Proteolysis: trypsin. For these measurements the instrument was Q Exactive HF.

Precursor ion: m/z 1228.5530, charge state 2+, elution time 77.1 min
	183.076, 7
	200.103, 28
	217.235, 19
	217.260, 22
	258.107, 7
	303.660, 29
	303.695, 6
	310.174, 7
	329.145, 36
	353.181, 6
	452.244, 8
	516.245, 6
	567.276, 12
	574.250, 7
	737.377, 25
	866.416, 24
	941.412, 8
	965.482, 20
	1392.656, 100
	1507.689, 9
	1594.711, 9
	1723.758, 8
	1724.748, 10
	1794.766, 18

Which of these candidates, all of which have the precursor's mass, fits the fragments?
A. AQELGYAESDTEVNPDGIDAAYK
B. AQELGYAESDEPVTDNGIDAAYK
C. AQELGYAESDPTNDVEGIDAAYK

(C)

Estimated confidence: near certain, 99%
Labelled peaks: 183.076 is b2-NH3+, 200.103 is b2+, 258.107 is internal-QE, 310.174 is y2+, 329.145 is b3+, 452.244 is y4+, 567.276 is y5+, 737.377 is y7+, 866.416 is y8+, 965.482 is y9+, 1392.656 is y13+, 1507.689 is y14+, 1594.711 is y15+, 1723.758 is y16+, 1724.748 is y16+ isotope, 1794.766 is y17+